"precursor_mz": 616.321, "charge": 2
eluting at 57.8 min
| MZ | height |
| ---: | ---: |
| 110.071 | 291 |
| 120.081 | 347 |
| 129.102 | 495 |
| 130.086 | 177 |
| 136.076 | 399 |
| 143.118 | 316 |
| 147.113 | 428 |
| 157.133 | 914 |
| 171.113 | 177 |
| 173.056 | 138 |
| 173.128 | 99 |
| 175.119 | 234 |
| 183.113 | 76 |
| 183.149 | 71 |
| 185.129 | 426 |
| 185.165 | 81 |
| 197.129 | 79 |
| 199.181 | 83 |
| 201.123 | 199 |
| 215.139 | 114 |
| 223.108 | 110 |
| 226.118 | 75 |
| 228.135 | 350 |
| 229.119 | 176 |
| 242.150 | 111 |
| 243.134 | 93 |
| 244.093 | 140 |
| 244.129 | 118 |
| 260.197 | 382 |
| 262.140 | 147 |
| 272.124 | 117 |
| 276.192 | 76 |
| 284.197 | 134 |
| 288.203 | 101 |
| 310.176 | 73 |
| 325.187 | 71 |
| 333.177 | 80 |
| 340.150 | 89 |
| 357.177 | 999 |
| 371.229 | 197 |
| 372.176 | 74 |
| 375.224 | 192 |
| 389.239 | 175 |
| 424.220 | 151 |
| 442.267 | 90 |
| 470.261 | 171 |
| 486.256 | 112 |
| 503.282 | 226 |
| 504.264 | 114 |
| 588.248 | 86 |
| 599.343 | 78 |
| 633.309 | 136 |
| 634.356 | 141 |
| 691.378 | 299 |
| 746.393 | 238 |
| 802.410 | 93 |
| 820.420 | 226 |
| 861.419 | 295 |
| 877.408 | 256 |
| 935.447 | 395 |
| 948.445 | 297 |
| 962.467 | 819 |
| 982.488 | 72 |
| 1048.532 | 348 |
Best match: GLIAGMNEIADK
Chance of being right: 99%
Calculated monoisotopic mass: 1230.6278 Da
Intensity explained: 19%
Cleavages seen: 6 of 11
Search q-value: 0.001
Precursor neutral mass: 1230.627 Da
What each peak is: 129.102 = y1-H2O+ | 130.086 = y1-NH3+ | 143.118 = a2+ | 147.113 = y1+ | 171.113 = b2+ | 244.129 = y2-H2O+ | 262.140 = y2+ | 284.197 = b3+ | 333.177 = y3+ | 877.408 = y8+ | 948.445 = y9+
Further peaks fit a co-eluting peptide: DGVTDLEELDK (2+, m/z 617.30): 173.056 = b2+ | 272.124 = b3+ | 375.224 = y3+ | 504.264 = y4+ | 633.309 = y5+ | 746.393 = y6+ | 861.419 = y7+ | 962.467 = y8+

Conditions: Enzyme: trypsin. Tandem mass spectra were obtained on Orbitrap Exploris 480 by means of HCD fragmentation.